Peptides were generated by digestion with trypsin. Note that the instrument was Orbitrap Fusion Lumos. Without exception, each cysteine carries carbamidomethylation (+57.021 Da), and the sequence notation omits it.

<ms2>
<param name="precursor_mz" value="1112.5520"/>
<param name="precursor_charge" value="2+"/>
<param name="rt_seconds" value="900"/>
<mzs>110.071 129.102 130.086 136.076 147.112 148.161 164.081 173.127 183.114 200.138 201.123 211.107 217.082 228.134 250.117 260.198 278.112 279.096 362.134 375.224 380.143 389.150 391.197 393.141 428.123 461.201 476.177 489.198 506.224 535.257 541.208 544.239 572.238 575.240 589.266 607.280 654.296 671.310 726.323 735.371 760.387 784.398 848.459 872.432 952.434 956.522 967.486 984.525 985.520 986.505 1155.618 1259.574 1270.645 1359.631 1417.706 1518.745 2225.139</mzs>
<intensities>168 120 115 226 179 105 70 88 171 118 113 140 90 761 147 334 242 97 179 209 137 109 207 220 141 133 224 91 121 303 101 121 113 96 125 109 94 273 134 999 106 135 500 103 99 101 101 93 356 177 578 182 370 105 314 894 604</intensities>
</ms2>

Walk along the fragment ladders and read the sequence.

Precursor record: m/z 1112.5520 | charge 2+ | neutral mass 2223.089 Da.

y series, read from the C-terminus, starting from water plus a proton (19.018):
y1 147.112: +128.094 = K
y2 260.198: +113.086 = L/I
y3 375.224: +115.026 = D
y4 535.257: +160.033 = C(+57.02)
y6 735.371: +200.114 = tentatively L/I + S, or T + V, order unknown
y7 848.459: +113.088 = L/I
y8 985.520: +137.061 = H
y10 1155.618: +170.098 = tentatively A + V, or G + L/I, order unknown
y11 1270.645: +115.027 = D
y12 1417.706: +147.061 = F
y13 1518.745: +101.039 = T
Difference between MH+ and the last y ion: 705.35 = an unresolved gap

For the b series, read from the N-terminus and start from a proton (1.007):
b2 228.134: +227.127 = tentatively A + R, or L/I + N, or Q + V, order unknown
b3 391.197: +163.063 = Y
b4 506.224: +115.027 = D
b5 607.280: +101.056 = T

Across the two ladders, b 607.280 to the complement of y 1518.745: 99.08 = V

Together the steps give <227.127>YDTVTFD<170.098>HL<200.114>CDLK, with each open stretch written as its mass. L = Leu or Ile.

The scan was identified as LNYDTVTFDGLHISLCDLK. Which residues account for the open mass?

LN weighs 227.127, for the gap of 227.127.
GL weighs 170.106, for the gap of 170.098.
SL weighs 200.116, for the gap of 200.114.
Whole peptide: calculated 2223.088 Da, measured 2223.089.

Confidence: almost certain, 99%
Peak labels:
735.371 y6
1518.745 y13
228.134 b2
1155.618 y10
848.459 y7
1270.645 y11
985.520 y8
260.198 y2
1417.706 y12
535.257 y4
278.112 NY internal
136.076 imm Y
476.177 SLCD internal
393.141 NYD internal
375.224 y3
391.197 b3
147.112 y1
362.134 YDT-H2O internal
183.114 TV-H2O internal
110.071 imm H
250.117 NY-CO internal
211.107 b2-NH3
380.143 YDT internal
589.266 b5-H2O
506.224 b4
129.102 y1-H2O
200.138 a2
130.086 y1-NH3
201.123 TV internal
389.150 LCD internal
607.280 b5
1359.631 b12-NH3
967.486 y8-H2O
279.096 YD internal
489.198 b4-NH3
217.082 DT internal
173.127 TV-CO internal